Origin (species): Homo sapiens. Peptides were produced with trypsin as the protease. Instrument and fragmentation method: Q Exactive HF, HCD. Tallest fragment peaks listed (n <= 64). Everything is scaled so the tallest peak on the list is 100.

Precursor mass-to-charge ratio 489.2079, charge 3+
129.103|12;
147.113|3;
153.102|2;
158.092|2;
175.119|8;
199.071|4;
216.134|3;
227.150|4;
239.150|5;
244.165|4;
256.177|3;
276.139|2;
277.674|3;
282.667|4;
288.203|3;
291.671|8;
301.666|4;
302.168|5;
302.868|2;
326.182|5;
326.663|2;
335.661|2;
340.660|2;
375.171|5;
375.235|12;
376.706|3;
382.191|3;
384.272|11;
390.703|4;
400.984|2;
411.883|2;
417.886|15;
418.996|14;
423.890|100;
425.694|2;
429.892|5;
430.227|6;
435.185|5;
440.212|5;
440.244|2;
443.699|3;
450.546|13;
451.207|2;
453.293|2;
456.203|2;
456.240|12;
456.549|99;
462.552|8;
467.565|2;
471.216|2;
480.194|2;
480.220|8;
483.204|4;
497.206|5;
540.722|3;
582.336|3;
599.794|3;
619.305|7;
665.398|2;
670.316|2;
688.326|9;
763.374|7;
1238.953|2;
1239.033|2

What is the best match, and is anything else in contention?
1) VRKS(ph)ES(ph)EDSIR | 99%

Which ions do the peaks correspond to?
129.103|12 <?>;
147.113|3 <?>;
153.102|2 <?>;
158.092|2 <y1-NH3+>;
175.119|8 <y1+>;
199.071|4 <?>;
216.134|3 <?>;
227.150|4 <b4-H3PO4++>;
239.150|5 <b2-NH3+>;
244.165|4 <?>;
256.177|3 <b2+>;
276.139|2 <b4++>;
277.674|3 <?>;
282.667|4 <?>;
288.203|3 <y2+>;
291.671|8 <b5-H3PO4++>;
301.666|4 <?>;
302.168|5 <?>;
302.868|2 <?>;
326.182|5 <?>;
326.663|2 <?>;
335.661|2 <?>;
340.660|2 <b5++>;
375.171|5 <b6-H3PO4++>;
375.235|12 <y3+>;
376.706|3 <?>;
382.191|3 <?>;
384.272|11 <b3+>;
390.703|4 <?>;
400.984|2 <?>;
411.883|2 <?>;
417.886|15 <?>;
418.996|14 <?>;
423.890|100 <?>;
425.694|2 <?>;
429.892|5 <?>;
430.227|6 <?>;
435.185|5 <?>;
440.212|5 <?>;
440.244|2 <?>;
443.699|3 <?>;
450.546|13 <?>;
451.207|2 <?>;
453.293|2 <b4-H3PO4+>;
456.203|2 <?>;
456.240|12 <?>;
456.549|99 <precursor-H3PO4+++>;
462.552|8 <?>;
467.565|2 <?>;
471.216|2 <?>;
480.194|2 <?>;
480.220|8 <?>;
483.204|4 <precursor-H2O+++>;
497.206|5 <b8-H3PO4++>;
540.722|3 <b9-H3PO4++>;
582.336|3 <b5-H3PO4+>;
599.794|3 <?>;
619.305|7 <y5+>;
665.398|2 <?>;
670.316|2 <?>;
688.326|9 <y6-H3PO4+>;
763.374|7 <?>;
1238.953|2 <?>;
1239.033|2 <?>

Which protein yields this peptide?
Sodium channel protein type 2 subunit alpha (SCN2A, Q99250), residues 523 to 533.